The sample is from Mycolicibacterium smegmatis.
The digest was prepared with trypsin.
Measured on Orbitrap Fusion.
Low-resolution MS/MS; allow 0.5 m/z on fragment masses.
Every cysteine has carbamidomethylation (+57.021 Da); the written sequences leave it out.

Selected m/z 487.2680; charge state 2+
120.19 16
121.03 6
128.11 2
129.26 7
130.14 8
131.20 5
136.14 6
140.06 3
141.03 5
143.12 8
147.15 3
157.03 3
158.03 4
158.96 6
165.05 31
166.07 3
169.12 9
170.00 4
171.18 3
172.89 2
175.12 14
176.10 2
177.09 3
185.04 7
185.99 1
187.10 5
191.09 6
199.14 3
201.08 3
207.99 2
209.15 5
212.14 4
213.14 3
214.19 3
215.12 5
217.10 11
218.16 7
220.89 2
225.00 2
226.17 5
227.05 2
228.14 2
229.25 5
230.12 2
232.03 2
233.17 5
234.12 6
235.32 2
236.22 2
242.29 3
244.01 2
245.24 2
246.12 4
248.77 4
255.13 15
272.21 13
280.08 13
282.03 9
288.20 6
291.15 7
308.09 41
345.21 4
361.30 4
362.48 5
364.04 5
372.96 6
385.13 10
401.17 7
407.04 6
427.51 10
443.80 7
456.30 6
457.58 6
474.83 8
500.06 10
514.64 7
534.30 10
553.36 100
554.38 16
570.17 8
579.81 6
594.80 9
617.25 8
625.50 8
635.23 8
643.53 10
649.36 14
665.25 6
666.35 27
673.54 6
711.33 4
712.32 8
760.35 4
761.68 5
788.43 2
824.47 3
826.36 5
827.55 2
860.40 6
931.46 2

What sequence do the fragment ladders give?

A precursor at m/z 487.2680 with charge 2+ means a neutral mass of 972.521 Da.

y series | from C-terminus | start H2O + H+ (19.018):
y1 175.12: +156.10 = R
y2 272.21: +97.09 = P
y3 385.13: +112.92 = L/I
y4 456.30: +71.17 = A
y5 553.36: +97.06 = P
y6 666.35: +112.99 = L/I
y7 826.36: +160.01 = C(+57.02)
From the last y ion to the intact peptide (MH+): 147.17 = F

Matched to FCIPAIPR, 972.522 Da calc. The steps do not tell L from I, so the letters chosen there are not shown by the ladders.

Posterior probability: 0.99
Fragment matches: 175.12 y1, 255.13 y2-NH3, 272.21 y2, 280.08 a2, 308.09 b2, 385.13 y3, 456.30 y4, 553.36 y5, 554.38 y5 iso1, 649.36 y6-NH3, 666.35 y6, 826.36 y7, 827.55 y7 iso1